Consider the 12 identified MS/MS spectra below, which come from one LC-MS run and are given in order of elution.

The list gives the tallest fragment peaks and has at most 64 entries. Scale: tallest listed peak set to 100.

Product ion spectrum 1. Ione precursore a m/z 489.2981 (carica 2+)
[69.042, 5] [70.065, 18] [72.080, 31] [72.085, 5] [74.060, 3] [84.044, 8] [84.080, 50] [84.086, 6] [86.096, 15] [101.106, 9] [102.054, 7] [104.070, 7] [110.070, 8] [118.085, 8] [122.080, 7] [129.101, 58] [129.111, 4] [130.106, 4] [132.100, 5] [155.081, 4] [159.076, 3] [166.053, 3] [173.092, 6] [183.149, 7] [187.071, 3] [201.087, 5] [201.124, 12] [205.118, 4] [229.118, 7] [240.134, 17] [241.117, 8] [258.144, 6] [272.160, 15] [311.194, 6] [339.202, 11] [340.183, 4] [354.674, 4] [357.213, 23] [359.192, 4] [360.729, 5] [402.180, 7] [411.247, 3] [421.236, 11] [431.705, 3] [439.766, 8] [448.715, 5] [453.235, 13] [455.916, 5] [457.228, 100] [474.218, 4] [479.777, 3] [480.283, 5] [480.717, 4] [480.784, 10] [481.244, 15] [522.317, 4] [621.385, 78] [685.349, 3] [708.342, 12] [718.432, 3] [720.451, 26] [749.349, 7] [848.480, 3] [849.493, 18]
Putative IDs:
  KEVPIHRV (99%)
Elemental formula: C44H76N14O11
Backbone bonds with an ion: 5 of 7
Observed mass: 976.582 Da
Order taken from the database: P4-I5, H6-R7
Assigned peaks:
- 70.065: imm P
- 72.080: imm V
- 84.044: imm E-H2O
- 84.080: imm K-NH3
- 86.096: imm L/I
- 101.106: a1
- 102.054: imm E
- 110.070: imm H
- 118.085: y1
- 201.124: internal EV-CO
- 229.118: internal EV
- 240.134: b2-H2O
- 241.117: b2-NH3
- 258.144: b2
- 311.194: y5^2
- 339.202: b3-H2O
- 340.183: b3-NH3
- 357.213: b3
- 360.729: y6^2
- 411.247: y3
- 480.283: parent-H2O^2
- 480.784: parent-NH3^2
- 621.385: y5
- 720.451: y6
- 849.493: y7

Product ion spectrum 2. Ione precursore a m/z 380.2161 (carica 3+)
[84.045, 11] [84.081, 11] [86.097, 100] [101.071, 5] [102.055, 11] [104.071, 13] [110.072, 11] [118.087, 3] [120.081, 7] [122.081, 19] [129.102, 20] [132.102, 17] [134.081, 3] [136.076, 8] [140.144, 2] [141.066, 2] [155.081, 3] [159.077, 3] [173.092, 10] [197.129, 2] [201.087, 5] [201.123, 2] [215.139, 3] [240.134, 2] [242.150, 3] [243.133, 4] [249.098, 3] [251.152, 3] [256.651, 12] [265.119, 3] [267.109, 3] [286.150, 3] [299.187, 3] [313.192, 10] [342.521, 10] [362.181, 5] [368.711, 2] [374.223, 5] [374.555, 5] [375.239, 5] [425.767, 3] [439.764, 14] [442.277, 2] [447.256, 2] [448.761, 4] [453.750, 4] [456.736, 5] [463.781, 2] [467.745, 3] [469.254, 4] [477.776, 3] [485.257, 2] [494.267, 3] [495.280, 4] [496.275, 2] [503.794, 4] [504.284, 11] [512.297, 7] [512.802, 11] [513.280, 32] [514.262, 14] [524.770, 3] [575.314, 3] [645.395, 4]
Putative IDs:
  IERDLHRSL (99%)
Elemental formula: C48H83N17O15
Backbone bonds with an ion: 6 of 8
Observed mass: 1137.626 Da
Order taken from the database: R3-D4, R7-S8
Assigned peaks:
- 84.045: imm E-H2O
- 86.097: imm L/I
- 102.055: imm E
- 110.072: imm H
- 132.102: y1
- 201.123: y2-H2O
- 215.139: a2
- 243.133: b2
- 251.152: internal LH
- 256.651: y4^2
- 286.150: internal ER
- 313.192: y5^2
- 342.521: y8^3
- 375.239: y3
- 448.761: y7^2
- 512.297: y4
- 513.280: y8^2
- 514.262: b4

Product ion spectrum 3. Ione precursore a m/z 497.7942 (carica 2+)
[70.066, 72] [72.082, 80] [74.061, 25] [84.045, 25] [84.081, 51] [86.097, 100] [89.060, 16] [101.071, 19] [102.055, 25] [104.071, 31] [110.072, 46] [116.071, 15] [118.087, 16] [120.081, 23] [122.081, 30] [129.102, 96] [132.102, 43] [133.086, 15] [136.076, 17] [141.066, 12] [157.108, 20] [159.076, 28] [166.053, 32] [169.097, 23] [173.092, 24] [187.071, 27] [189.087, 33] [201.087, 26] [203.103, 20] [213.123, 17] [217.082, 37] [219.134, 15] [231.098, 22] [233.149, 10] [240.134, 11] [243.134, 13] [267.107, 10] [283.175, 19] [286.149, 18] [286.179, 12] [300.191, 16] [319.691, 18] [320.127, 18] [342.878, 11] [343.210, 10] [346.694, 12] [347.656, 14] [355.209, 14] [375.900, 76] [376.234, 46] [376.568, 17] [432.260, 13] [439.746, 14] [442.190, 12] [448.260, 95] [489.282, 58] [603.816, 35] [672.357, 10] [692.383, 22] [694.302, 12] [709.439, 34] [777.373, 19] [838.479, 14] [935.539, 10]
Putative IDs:
  REPVRAPAV (99%)
Elemental formula: C43H75N15O12
Backbone bonds with an ion: 5 of 8
Observed mass: 993.574 Da
Order taken from the database: P3-R5, P7-A8
Assigned peaks:
- 70.066: imm P
- 72.082: imm V
- 84.045: imm E-H2O
- 102.055: imm E
- 118.087: y1
- 240.134: internal APA
- 286.149: b2
- 286.179: y3
- 319.691: b5^2
- 346.694: b6-NH3^2
- 355.209: b6^2
- 489.282: parent-NH3^2
- 692.383: b6-NH3
- 709.439: y7
- 838.479: y8

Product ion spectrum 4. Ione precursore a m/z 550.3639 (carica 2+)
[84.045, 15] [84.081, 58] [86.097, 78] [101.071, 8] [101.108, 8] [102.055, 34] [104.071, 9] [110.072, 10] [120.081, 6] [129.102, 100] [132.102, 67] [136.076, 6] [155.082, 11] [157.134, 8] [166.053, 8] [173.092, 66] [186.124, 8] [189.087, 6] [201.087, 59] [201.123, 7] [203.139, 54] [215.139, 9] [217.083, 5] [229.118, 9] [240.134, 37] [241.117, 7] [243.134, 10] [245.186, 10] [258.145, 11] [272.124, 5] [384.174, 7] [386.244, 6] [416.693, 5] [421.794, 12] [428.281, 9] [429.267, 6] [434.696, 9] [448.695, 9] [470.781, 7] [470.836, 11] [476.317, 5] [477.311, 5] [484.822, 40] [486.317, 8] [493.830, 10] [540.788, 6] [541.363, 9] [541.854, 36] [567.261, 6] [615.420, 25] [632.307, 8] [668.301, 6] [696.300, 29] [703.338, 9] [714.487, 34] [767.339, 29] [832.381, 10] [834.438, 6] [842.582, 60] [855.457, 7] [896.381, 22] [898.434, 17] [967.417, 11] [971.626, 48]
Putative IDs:
  KEKVTRIIL (98%)
Elemental formula: C50H94N14O13
Backbone bonds with an ion: 6 of 8
Observed mass: 1098.713 Da
Order taken from the database: T5-I7
Assigned peaks:
- 84.045: imm E-H2O
- 84.081: imm K-NH3
- 86.097: imm L/I
- 101.108: a1
- 102.055: imm E
- 132.102: y1
- 201.123: internal VT
- 240.134: b2-H2O
- 241.117: b2-NH3
- 245.186: y2
- 258.145: b2
- 386.244: b3
- 421.794: y7^2
- 477.311: y8-H2O^2
- 484.822: b8^2
- 486.317: y8^2
- 541.363: parent-H2O^2
- 541.854: parent-NH3^2
- 615.420: y5
- 714.487: y6
- 842.582: y7
- 971.626: y8

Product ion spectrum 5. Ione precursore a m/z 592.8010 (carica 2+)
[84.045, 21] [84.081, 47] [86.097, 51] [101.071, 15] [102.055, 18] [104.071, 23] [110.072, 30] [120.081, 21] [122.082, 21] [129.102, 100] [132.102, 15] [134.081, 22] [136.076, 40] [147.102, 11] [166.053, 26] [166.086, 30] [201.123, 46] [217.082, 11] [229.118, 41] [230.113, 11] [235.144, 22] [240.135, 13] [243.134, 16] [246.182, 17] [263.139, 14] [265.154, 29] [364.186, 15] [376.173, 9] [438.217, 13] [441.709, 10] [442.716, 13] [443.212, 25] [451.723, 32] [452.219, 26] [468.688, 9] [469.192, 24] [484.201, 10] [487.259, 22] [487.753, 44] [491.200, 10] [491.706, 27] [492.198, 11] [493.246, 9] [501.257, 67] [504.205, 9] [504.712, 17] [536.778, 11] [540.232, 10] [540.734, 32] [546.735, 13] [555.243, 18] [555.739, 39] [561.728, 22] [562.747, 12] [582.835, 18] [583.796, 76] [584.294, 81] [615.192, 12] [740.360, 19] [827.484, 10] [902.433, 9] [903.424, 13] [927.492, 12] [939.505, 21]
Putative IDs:
  QEKDQKYVF (90%)
Elemental formula: C54H81N13O17
Backbone bonds with an ion: 3 of 8
Observed mass: 1183.587 Da
Order taken from the database: Q1-E2, K3-Y7
Assigned peaks:
- 84.045: imm E-H2O
- 84.081: imm K-NH3
- 101.071: a1
- 102.055: imm E
- 120.081: imm F
- 136.076: imm Y
- 166.086: y1
- 230.113: a2
- 265.154: y2
- 451.723: b7-H2O^2
- 452.219: b7-NH3^2
- 484.201: b4-NH3
- 501.257: b8-H2O^2
- 583.796: parent-H2O^2
- 584.294: parent-NH3^2
- 740.360: b6-NH3
- 902.433: b7-H2O
- 903.424: b7-NH3
- 927.492: y7

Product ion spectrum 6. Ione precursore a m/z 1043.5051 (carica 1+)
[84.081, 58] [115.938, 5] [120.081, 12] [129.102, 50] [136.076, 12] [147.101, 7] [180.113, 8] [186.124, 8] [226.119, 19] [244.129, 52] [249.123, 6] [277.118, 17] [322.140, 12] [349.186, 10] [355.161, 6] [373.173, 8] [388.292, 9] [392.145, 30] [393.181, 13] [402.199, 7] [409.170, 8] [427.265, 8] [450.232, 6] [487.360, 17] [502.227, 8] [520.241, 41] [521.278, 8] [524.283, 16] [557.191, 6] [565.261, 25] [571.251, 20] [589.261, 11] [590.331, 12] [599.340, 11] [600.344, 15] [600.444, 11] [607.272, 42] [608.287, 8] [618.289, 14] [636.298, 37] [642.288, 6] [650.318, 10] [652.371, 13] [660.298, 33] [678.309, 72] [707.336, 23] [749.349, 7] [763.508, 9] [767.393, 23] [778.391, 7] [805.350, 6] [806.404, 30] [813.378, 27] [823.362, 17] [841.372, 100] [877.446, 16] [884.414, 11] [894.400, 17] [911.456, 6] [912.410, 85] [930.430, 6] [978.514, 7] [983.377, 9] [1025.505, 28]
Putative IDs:
  FEDKSAYAL (99%)
Elemental formula: C48H70N10O16
Backbone bonds with an ion: 7 of 8
Observed mass: 1042.498 Da
Order taken from the database: F1-E2
Assigned peaks:
- 84.081: imm K-NH3
- 120.081: imm F
- 136.076: imm Y
- 244.129: internal DK
- 249.123: a2
- 277.118: b2
- 322.140: internal SAY
- 355.161: internal EDK-H2O
- 373.173: internal EDK
- 392.145: b3
- 402.199: internal DKSA
- 450.232: internal KSAY
- 502.227: b4-H2O
- 520.241: b4
- 589.261: b5-H2O
- 607.272: b5
- 650.318: a6
- 652.371: y6
- 660.298: b6-H2O
- 678.309: b6
- 767.393: y7
- 813.378: a7
- 823.362: b7-H2O
- 841.372: b7
- 884.414: a8
- 894.400: b8-H2O
- 912.410: b8

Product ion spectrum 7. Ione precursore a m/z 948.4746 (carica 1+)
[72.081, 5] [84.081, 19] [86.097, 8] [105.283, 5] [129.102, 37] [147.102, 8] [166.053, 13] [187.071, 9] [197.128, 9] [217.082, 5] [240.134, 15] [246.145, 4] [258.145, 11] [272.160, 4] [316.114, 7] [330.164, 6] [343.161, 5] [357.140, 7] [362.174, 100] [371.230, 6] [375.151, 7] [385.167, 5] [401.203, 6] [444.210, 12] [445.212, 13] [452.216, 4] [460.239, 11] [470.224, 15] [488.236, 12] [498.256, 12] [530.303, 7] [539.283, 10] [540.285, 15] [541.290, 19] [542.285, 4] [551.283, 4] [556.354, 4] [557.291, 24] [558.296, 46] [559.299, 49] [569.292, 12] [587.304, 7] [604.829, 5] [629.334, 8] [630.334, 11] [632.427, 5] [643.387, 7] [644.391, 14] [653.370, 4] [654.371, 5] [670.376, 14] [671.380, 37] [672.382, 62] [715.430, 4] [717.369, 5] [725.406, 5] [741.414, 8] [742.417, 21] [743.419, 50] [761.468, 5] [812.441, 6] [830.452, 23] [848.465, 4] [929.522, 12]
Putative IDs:
  SELASVPVM[Oxidation] (99%)
Elemental formula: C40H69N9O15S
Backbone bonds with an ion: 6 of 8
Observed mass: 947.467 Da
Order taken from the database: S1-E2, P7-V8
Assigned peaks:
- 72.081: imm V
- 86.097: imm L/I
- 166.053: y1
- 217.082: b2
- 240.134: internal ASV-H2O
- 258.145: internal ASV
- 272.160: internal LAS
- 330.164: b3
- 362.174: y3
- 371.230: internal LASV
- 401.203: b4
- 460.239: a5
- 470.224: b5-H2O
- 488.236: b5
- 569.292: b6-H2O
- 587.304: b6

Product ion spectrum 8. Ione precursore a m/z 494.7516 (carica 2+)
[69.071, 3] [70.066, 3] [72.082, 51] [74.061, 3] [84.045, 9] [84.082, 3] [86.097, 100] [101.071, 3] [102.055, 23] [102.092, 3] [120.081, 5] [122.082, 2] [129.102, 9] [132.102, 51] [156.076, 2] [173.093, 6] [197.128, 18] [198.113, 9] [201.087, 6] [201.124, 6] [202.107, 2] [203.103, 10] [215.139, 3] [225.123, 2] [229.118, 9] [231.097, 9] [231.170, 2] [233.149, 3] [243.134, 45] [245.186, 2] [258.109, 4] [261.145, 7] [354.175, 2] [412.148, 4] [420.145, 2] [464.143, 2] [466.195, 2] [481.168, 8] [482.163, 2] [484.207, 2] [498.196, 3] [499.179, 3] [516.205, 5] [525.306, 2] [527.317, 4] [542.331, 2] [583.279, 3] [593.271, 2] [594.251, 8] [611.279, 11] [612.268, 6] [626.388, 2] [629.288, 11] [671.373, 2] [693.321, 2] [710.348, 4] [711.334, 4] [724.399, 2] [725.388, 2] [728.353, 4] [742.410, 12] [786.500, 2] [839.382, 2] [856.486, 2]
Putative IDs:
  QENGSLVEI (99%)
Elemental formula: C41H69N11O17
Backbone bonds with an ion: 5 of 8
Observed mass: 987.489 Da
Order taken from the database: Q1-E2, N3-S5
Assigned peaks:
- 72.082: imm V
- 84.045: imm E-H2O
- 86.097: imm L/I
- 101.071: a1
- 102.055: imm E
- 132.102: y1
- 201.124: internal SL
- 229.118: internal VE
- 243.134: y2-H2O
- 258.109: b2
- 261.145: y2
- 412.148: b4-NH3
- 498.196: b5-H2O
- 499.179: b5-NH3
- 516.205: b5
- 611.279: b6-H2O
- 612.268: b6-NH3
- 629.288: b6
- 710.348: b7-H2O
- 711.334: b7-NH3
- 728.353: b7
- 839.382: b8-H2O

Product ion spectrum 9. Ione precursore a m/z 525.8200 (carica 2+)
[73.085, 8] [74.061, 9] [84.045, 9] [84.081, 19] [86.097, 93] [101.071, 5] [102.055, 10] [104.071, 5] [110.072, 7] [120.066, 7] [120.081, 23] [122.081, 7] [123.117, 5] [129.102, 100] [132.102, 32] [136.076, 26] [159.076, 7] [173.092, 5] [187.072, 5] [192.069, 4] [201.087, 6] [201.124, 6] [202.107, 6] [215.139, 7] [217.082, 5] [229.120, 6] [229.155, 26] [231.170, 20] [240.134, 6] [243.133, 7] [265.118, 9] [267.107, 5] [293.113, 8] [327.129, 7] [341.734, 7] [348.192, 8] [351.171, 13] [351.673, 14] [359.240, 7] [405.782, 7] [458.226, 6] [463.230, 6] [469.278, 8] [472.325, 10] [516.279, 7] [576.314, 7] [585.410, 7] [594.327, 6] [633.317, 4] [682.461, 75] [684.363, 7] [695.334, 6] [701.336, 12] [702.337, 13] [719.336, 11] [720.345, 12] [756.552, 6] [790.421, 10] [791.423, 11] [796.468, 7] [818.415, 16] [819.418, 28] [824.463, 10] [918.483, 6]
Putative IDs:
  [Gln->pyro-Glu]-QEKPLLRAL (99%)
Elemental formula: C48H83N13O13
Backbone bonds with an ion: 6 of 8
Observed mass: 1049.625 Da
Order taken from the database: Q1-E2, R7-A8
Assigned peaks:
- 84.045: a1
- 84.081: imm K-NH3
- 86.097: imm L/I
- 101.071: imm Q
- 102.055: imm E
- 132.102: y1
- 341.734: y6^2
- 359.240: y3
- 405.782: y7^2
- 472.325: y4
- 585.410: y5
- 682.461: y6

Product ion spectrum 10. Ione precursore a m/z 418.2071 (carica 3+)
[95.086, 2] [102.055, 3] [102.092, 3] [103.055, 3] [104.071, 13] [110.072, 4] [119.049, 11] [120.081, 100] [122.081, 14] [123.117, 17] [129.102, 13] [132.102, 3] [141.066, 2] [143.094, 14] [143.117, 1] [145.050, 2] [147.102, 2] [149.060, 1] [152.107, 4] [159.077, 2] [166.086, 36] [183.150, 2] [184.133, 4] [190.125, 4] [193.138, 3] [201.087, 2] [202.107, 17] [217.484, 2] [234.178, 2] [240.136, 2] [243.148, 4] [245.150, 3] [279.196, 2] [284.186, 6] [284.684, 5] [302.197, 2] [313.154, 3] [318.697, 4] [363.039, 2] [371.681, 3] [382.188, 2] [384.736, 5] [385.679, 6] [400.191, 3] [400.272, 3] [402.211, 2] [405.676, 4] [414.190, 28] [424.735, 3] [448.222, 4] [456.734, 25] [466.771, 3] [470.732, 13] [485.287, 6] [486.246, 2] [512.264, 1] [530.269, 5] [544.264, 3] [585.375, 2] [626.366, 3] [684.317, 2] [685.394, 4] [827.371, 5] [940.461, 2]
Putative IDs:
  KELDM[Oxidation]HGIFF (90%)
Elemental formula: C58H85N13O16S
Backbone bonds with an ion: 4 of 9
Observed mass: 1251.599 Da
Order taken from the database: K1-H6
Assigned peaks:
- 102.055: imm E
- 110.072: imm H
- 120.081: imm F
- 166.086: y1
- 240.136: b2-H2O
- 313.154: y2
- 385.679: b6^2
- 405.676: b7-NH3^2
- 414.190: b7^2
- 470.732: b8^2
- 544.264: b9^2
- 827.371: b7
- 940.461: b8

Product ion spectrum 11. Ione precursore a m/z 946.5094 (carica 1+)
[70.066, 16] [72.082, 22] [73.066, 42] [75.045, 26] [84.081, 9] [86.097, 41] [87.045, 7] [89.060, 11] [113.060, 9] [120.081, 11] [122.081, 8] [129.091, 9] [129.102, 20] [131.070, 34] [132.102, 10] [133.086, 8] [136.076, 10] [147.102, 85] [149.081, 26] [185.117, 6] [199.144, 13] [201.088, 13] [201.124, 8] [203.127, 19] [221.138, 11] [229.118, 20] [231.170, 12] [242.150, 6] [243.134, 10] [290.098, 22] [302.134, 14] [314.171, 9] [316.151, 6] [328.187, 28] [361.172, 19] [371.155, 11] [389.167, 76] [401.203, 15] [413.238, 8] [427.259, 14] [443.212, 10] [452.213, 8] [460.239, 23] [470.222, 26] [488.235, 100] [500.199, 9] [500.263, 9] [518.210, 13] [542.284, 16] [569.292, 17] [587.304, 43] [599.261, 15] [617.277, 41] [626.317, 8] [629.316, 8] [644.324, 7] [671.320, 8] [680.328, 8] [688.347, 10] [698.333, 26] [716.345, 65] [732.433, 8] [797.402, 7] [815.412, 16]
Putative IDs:
  AEVTSVEVL (99%)
Elemental formula: C41H71N9O16
Backbone bonds with an ion: 6 of 8
Observed mass: 945.502 Da
Order taken from the database: A1-E2, V3-T4
Assigned peaks:
- 72.082: imm V
- 86.097: imm L/I
- 132.102: y1
- 201.088: b2
- 231.170: y2
- 316.151: internal SVE
- 328.187: internal VEV
- 401.203: b4
- 460.239: a5
- 470.222: b5-H2O
- 488.235: b5
- 569.292: b6-H2O
- 587.304: b6
- 688.347: a7
- 698.333: b7-H2O
- 716.345: b7
- 797.402: b8-H2O
- 815.412: b8

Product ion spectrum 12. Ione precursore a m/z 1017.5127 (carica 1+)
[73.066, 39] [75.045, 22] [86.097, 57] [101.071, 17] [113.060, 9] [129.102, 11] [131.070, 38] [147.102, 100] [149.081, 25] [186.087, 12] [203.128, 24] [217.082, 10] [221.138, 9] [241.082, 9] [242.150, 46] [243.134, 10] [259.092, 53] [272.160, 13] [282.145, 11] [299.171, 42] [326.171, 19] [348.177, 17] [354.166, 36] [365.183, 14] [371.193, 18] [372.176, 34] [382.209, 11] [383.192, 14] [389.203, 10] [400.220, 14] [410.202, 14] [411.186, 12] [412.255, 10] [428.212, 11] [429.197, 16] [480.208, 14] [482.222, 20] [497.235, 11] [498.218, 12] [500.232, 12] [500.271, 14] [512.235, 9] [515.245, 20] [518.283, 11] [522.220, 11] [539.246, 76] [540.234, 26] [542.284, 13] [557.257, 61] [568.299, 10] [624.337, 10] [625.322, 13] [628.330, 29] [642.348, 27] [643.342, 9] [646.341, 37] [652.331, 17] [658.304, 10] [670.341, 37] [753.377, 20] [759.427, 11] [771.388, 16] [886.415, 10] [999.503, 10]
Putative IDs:
  EEIQGLTDL (99%)
Elemental formula: C43H72N10O18
Backbone bonds with an ion: 7 of 8
Observed mass: 1016.505 Da
Order taken from the database: none
Assigned peaks:
- 86.097: imm L/I
- 101.071: imm Q
- 186.087: internal QG
- 217.082: internal TD
- 242.150: internal IQ
- 243.134: internal EI
- 259.092: b2
- 272.160: internal GLT
- 299.171: internal IQG
- 348.177: y3
- 371.193: internal EIQ
- 372.176: b3
- 400.220: internal QGLT
- 412.255: internal IQGL
- 428.212: internal EIQG
- 482.222: b4-H2O
- 500.232: b4
- 500.271: y5-H2O
- 518.283: y5
- 539.246: b5-H2O
- 540.234: b5-NH3
- 557.257: b5
- 628.330: y6-H2O
- 642.348: a6
- 646.341: y6
- 652.331: b6-H2O
- 670.341: b6
- 753.377: b7-H2O
- 759.427: y7
- 771.388: b7
- 886.415: b8
- 999.503: parent-H2O

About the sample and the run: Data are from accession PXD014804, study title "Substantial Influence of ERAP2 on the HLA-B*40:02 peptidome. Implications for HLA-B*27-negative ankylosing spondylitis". Organism(s): Homo sapiens. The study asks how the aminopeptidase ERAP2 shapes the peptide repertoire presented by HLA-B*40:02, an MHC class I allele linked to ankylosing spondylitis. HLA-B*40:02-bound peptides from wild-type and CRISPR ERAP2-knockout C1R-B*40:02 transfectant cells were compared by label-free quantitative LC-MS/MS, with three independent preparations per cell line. These peptides were analyzed without prior protease digestion. Data were collected with HCD fragmentation on Q Exactive.